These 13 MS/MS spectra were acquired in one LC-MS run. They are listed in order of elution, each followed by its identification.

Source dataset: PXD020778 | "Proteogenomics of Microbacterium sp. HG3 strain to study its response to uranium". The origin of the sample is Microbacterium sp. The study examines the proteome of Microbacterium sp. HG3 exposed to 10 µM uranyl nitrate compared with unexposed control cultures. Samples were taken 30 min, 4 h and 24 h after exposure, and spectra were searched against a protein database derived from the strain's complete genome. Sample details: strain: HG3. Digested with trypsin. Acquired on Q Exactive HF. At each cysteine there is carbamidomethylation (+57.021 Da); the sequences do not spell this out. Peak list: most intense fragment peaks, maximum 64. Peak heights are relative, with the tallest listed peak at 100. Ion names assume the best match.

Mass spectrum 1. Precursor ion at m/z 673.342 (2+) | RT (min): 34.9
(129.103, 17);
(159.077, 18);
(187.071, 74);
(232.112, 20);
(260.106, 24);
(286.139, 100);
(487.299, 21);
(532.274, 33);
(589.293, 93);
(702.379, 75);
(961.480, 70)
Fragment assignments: {"532.27": "y(6)", "589.29": "y(7) +G", "702.38": "y(8) +I", "961.48": "y(10) +CV", "187.07": "b(2) +GE", "286.14": "b(3) +V", "129.10": "y(1)-H2O", "159.08": "a(2)", "232.11": "int. VC-CO", "260.11": "int. VC"}
Possible sequences:
* GEVVCVIGPSGSGK [90%]
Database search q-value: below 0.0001; Protein match: Amino acid ABC transporter ATP-binding protein (NMQ05_03680, A0ACD4B802)

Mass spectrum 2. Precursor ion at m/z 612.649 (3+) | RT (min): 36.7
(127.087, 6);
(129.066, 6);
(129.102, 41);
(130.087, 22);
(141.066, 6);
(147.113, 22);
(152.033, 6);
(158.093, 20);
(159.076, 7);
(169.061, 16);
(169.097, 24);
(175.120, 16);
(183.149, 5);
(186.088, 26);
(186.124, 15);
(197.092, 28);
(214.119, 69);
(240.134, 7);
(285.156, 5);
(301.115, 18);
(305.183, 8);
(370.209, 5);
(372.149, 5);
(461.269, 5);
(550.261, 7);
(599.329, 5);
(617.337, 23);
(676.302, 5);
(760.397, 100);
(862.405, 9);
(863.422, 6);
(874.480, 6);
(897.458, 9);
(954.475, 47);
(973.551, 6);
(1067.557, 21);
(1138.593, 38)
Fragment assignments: {"175.12": "y(1) +R", "550.26": "y(6)", "760.40": "y(8) +PL", "897.46": "y(9) +H", "954.48": "y(10) +G", "1067.56": "y(11) +L", "1138.59": "y(12) +A", "214.12": "b(2) +VN", "285.16": "b(3) +A", "158.09": "y(1)-NH3", "617.34": "y(13)-H2O²⁺", "197.09": "b(2)-NH3", "186.12": "a(2)", "129.07": "int. GA", "186.09": "int. NA", "301.12": "int. NAD"}
Possible sequences:
* VNADGGAIALGHPLGSSGSR [90%]
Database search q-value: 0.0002
Another precursor seems to contribute: SRPYGDSVVTGVGTINGR, 3+, precursor 612.32. Ions: b(6) 676.30, b(8) 862.41, y(9) 874.48, y(10) 973.55

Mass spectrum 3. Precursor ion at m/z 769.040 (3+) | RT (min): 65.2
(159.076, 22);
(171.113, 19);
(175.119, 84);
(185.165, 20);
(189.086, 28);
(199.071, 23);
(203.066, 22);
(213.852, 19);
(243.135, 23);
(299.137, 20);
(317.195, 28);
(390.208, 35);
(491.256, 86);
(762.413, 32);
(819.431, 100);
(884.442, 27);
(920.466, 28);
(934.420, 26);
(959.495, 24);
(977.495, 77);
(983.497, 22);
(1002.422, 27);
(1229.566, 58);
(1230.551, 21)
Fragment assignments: {"175.12": "y(1) +R", "390.21": "y(4) +GTG", "491.26": "y(5) +T", "762.41": "y(8) +GTI", "819.43": "y(9) +G", "920.47": "y(10) +T", "977.50": "y(11) +G", "1002.42": "b(9)", "1229.57": "b(12) +VAG", "959.50": "y(11)-H2O", "199.07": "b(2)-H2O", "189.09": "a(2)", "159.08": "int. GT", "171.11": "int. VA"}
Possible sequences:
* DTDGEVTHFVAGVGTGGTITGTGR [90%]
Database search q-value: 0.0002

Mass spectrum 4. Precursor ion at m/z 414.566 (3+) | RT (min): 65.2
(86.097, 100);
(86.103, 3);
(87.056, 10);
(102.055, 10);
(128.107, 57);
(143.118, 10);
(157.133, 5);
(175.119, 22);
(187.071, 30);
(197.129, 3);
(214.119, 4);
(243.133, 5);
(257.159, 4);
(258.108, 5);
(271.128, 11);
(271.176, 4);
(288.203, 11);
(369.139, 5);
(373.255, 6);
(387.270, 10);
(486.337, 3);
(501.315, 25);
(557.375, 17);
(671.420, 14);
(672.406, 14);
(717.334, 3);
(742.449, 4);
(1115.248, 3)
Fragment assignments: {"175.12": "y(1) +R", "288.20": "y(2) +L", "387.27": "y(3) +V", "501.32": "y(4) +N", "671.42": "y(6) +GL", "742.45": "y(7) +A", "258.11": "b(3) +EAG", "271.18": "y(2)-NH3", "369.14": "b(4)-H2O", "102.06": "a(1)", "187.07": "int. GE", "214.12": "int. NV", "243.13": "int. EI", "86.10": "Imm-L/I", "87.06": "Imm-N"}
Possible sequences:
* EAGEIAGLNVLR [99%]
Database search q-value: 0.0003

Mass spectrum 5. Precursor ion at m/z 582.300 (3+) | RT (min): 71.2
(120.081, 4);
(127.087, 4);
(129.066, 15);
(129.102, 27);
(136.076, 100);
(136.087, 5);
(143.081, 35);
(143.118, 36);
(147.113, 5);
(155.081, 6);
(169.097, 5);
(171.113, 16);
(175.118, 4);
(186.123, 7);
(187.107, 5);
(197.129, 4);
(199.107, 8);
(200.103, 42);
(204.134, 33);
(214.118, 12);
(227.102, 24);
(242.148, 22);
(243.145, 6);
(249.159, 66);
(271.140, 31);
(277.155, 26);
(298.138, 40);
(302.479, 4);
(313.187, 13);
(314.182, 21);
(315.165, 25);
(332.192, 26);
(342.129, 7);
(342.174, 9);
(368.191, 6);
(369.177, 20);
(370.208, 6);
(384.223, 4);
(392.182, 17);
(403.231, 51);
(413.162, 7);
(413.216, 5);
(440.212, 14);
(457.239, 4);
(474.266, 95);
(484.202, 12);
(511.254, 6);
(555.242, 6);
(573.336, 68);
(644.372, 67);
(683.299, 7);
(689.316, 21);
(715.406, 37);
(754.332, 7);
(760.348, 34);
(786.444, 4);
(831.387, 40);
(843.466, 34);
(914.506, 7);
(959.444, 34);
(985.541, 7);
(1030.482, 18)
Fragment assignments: {"147.11": "y(1) +K", "204.13": "y(2) +G", "332.19": "y(3) +Q", "403.23": "y(4) +A", "474.27": "y(5) +A", "573.34": "y(6) +V", "644.37": "y(7) +A", "715.41": "y(8) +A", "786.44": "y(9) +A", "843.47": "y(10) +G", "914.51": "y(11) +A", "985.54": "y(12) +A", "277.16": "b(2) +YL", "392.18": "b(3) +D", "689.32": "b(6) +PEA", "760.35": "b(7) +A", "831.39": "b(8) +A", "959.44": "b(10) +AG", "1030.48": "b(11) +A", "129.10": "y(1)-H2O", "186.12": "y(2)-H2O", "187.11": "y(2)-NH3", "314.18": "y(3)-H2O", "315.17": "y(3)-NH3", "457.24": "y(5)-NH3", "249.16": "a(2)", "129.07": "int. AG", "143.08": "int. AA", "143.12": "int. AV-CO", "171.11": "int. AV", "199.11": "int. PE-CO", "200.10": "int. AQ", "214.12": "int. AAA", "227.10": "int. PE", "242.15": "int. AAV", "271.14": "int. AAQ", "298.14": "int. PEA", "313.19": "int. AAAV", "342.13": "int. DPE", "369.18": "int. PEAA", "370.21": "int. VAAQ", "440.21": "int. PEAAA", "511.25": "int. PEAAAA", "136.08": "Imm-Y"}
Possible sequences:
* YLDPEAAAAGAAAVAAQGK [99%]
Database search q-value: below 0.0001

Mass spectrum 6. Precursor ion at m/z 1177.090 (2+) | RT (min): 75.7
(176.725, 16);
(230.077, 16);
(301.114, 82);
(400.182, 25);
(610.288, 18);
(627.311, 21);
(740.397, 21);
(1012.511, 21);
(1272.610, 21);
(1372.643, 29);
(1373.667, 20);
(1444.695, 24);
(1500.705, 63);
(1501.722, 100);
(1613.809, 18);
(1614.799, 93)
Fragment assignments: {"1012.51": "y(10)", "1372.64": "y(14)", "1500.71": "y(16) +GA", "230.08": "b(2) +ND", "301.11": "b(3) +A", "400.18": "b(4) +V", "627.31": "b(6) +LN", "740.40": "b(7) +I", "610.29": "b(6)-NH3"}
Possible sequences:
* NDAVLNILGATSGDTGSAAEHALR [90%]
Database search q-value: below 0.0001

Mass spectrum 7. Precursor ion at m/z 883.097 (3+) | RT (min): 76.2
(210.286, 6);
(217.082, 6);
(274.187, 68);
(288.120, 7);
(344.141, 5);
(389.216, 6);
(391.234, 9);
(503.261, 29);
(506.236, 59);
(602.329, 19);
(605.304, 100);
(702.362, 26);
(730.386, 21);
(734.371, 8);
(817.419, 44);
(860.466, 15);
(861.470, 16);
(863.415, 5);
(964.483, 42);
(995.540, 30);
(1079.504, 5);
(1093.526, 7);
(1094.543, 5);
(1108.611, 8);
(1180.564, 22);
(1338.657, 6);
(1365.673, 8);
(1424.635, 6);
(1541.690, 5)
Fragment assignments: {"274.19": "y(2) +VR", "389.22": "y(3) +D", "503.26": "y(4) +N", "602.33": "y(5) +V", "730.39": "y(6) +Q", "817.42": "y(7) +S", "964.48": "y(8) +F", "1093.53": "y(9) +E", "1180.56": "y(10) +S", "1424.64": "y(12) +DE", "506.24": "b(4)", "605.30": "b(5) +V", "702.36": "b(6) +P", "995.54": "b(9) +PPV", "1108.61": "b(10) +L", "1338.66": "b(12) +DD", "734.37": "b(13)²⁺ +E", "217.08": "int. ES", "391.23": "int. VPPP"}
Possible sequences:
* RSFDVPPPVLDDESEFSQVNDVR [99%]
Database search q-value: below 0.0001

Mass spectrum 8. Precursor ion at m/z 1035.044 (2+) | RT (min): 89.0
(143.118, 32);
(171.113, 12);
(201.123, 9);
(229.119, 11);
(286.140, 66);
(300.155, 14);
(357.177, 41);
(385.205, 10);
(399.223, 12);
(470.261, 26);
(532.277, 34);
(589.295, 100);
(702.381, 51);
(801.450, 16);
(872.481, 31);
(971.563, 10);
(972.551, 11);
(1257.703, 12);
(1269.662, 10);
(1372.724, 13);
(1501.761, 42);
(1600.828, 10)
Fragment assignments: {"532.28": "y(6)", "589.30": "y(7) +G", "702.38": "y(8) +I", "801.45": "y(9) +V", "872.48": "y(10) +A", "971.56": "y(11) +V", "171.11": "b(2) +GI", "286.14": "b(3) +D", "399.22": "b(4) +L", "470.26": "b(5) +A", "143.12": "a(2)", "201.12": "int. ID-CO", "229.12": "int. ID", "300.16": "int. DLA"}
Possible sequences:
* GIDLAVEDGEVVAVIGPSGSGK [90%]
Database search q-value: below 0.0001

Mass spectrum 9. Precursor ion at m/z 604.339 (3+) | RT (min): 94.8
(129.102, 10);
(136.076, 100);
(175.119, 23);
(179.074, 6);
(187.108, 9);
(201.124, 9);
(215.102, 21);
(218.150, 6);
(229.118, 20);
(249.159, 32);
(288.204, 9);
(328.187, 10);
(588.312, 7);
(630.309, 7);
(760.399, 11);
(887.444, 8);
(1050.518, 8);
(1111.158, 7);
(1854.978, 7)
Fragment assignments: {"175.12": "y(1) +R", "288.20": "y(2) +L", "588.31": "y(5) +AND", "760.40": "y(7) +TA", "215.10": "b(2) +DV", "328.19": "b(3) +L", "187.11": "a(2)"}
Possible sequences:
* DVLIIGAGAAGLTAANDLR [90%]
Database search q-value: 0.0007

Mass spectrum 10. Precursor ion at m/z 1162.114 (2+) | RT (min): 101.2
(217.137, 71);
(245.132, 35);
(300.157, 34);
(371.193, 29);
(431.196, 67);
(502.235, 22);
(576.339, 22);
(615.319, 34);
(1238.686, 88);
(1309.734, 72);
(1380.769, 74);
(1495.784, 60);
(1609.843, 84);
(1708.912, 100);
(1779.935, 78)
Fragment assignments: {"576.34": "y(5)", "1238.69": "y(11)", "1309.73": "y(12) +A", "1380.77": "y(13) +A", "1495.78": "y(14) +D", "1609.84": "y(15) +N", "1708.91": "y(16) +V", "1779.94": "y(17) +A", "245.13": "b(2) +ML", "431.20": "b(4) +AD", "615.32": "b(6) +LA", "217.14": "a(2)", "300.16": "int. LAD", "371.19": "int. ADLA"}
Possible sequences:
* MLADLAVNDAATFTTLVETAKK [90%]
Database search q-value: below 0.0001; Protein match: Large ribosomal subunit protein bL20 (rplT, A0A4Y4B6B8)

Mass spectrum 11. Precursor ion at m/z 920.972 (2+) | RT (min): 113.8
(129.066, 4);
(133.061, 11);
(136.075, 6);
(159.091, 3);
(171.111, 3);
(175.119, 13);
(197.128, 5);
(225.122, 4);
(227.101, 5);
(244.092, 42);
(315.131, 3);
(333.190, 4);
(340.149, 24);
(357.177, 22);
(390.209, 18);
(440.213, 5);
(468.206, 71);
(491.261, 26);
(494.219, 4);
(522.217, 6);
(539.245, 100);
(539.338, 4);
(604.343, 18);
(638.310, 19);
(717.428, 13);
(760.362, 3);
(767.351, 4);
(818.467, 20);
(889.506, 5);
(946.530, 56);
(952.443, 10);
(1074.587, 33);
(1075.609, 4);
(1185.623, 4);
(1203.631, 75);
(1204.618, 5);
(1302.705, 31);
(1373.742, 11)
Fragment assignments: {"175.12": "y(1) +R", "333.19": "y(3) +GT", "390.21": "y(4) +G", "491.26": "y(5) +T", "604.34": "y(6) +L", "717.43": "y(7) +L", "818.47": "y(8) +T", "889.51": "y(9) +A", "946.53": "y(10) +G", "1074.59": "y(11) +Q", "1203.63": "y(12) +E", "1302.71": "y(13) +V", "1373.74": "y(14) +A", "225.12": "b(2) +[-17.0265]-QI", "340.15": "b(3) +D", "468.21": "b(4) +Q", "539.25": "b(5) +A", "638.31": "b(6) +V", "767.35": "b(7) +E", "952.44": "b(9) +QG", "1185.62": "y(12)-H2O", "522.22": "b(5)-NH3", "197.13": "a(2)", "440.21": "a(4)", "129.07": "int. GA", "171.11": "int. AV", "244.09": "int. DQ", "315.13": "int. DQA", "357.18": "int. IDQ"}
Possible sequences:
* [-17.0265]-QIDQAVEQGATLLTGGTR [99%]
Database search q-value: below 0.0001

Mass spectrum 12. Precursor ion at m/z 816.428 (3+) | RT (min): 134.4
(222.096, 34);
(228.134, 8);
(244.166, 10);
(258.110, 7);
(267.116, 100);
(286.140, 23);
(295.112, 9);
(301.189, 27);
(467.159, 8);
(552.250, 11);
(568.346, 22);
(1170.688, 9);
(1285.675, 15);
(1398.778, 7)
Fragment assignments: {"244.17": "y(2) +PK", "301.19": "y(3) +G", "568.35": "y(6) +PGI", "1398.78": "y(13)", "295.11": "b(2) +MY", "467.16": "b(4) +DG", "267.12": "a(2)", "228.13": "int. VQ", "258.11": "int. QE", "286.14": "int. DGI"}
Possible sequences:
* MYDGIVQELIDEFGRLPGIGPK [90%]
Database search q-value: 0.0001; Protein match: Recombination mediator RecR (recR, A0ACD4B3I4)

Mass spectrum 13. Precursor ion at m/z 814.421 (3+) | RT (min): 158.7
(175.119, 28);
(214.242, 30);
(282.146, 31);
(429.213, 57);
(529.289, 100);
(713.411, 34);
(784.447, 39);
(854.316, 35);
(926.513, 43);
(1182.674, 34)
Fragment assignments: {"175.12": "y(1) +R", "529.29": "y(4) +PAW", "713.41": "y(6) +AL", "784.45": "y(7) +A", "926.51": "y(9) +AA", "282.15": "b(3) +[-17.0265]-QVA", "429.21": "b(4) +F"}
Possible sequences:
* [-17.0265]-QVAFASTAEVDSAIAAAAAALPAWR [90%]
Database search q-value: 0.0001